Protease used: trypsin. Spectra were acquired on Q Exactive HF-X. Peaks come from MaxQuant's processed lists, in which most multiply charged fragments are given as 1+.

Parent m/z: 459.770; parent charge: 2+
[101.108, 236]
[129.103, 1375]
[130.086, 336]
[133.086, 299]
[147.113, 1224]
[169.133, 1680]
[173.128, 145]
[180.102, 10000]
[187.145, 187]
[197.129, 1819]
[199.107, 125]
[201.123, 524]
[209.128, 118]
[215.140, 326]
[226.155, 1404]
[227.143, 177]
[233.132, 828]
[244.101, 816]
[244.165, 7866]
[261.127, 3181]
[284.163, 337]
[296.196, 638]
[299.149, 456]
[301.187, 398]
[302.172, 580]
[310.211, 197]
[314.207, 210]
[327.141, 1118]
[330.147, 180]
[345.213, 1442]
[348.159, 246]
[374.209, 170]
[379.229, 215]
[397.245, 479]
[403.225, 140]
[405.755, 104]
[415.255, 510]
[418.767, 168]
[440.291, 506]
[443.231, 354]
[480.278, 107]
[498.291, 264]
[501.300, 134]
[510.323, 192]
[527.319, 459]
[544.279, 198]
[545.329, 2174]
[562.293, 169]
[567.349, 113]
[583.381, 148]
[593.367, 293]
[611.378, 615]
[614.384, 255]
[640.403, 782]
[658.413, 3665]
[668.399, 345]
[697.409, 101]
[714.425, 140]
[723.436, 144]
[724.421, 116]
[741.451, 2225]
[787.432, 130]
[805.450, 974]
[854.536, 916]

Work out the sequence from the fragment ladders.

For the precursor at m/z 459.770 in charge state 2+, the neutral mass is 917.525 Da.

y series, read from the C-terminus, beginning at water plus a proton (19.018):
y1 147.113: +128.095 = K
y2 244.165: +97.052 = P
y3 345.213: +101.048 = T
y5 545.329: +200.116 = a mass that would fit L/I + S, or T + V
y6 658.413: +113.084 = L/I
y7 805.450: +147.037 = M(+15.99)
From: last y ion; to: whole peptide (MH+); difference: 113.08 = L/I

b series, N-terminal end first, starting from the mass of a proton (1.007):
b2 261.127: +260.120 = a mass that would fit L/I + M(+15.99), or P + Y
b3 374.209: +113.082 = L/I

That gives LM[Oxidation]L[200.116 Da]TPK; these steps do not settle the rest. L stands for leucine or isoleucine, which have the same mass.

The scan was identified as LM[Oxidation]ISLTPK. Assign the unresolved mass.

The gap of 200.116 is SL, calculated 200.116.
Calculated mass 917.526 Da; observed 917.525 Da.

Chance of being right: 0.99
Interpreted peaks:
101.108	imm K
129.103	y1-H2O
130.086	y1-NH3
147.113	y1
173.128	int. IS-CO
187.145	int. LT-CO
197.129	b2-CH4SO
199.107	int. TP
201.123	int. IS
215.140	int. LT
226.155	y2-H2O
233.132	a2
244.165	y2
261.127	b2
284.163	int. SLT-H2O
296.196	int. ISL-H2O
302.172	int. SLT
310.211	b3-CH4SO
314.207	int. ISL
330.147	int. M[Oxidation]IS-H2O
345.213	y3
348.159	int. M[Oxidation]IS
374.209	b3
397.245	b4-CH4SO
403.225	y7²⁺
415.255	int. ISLT
440.291	y4-H2O
443.231	b4-H2O
527.319	y5-H2O
545.329	y5
611.378	b6-CH4SO
640.403	y6-H2O
658.413	y6
741.451	y7-CH4SO
787.432	y7-H2O
805.450	y7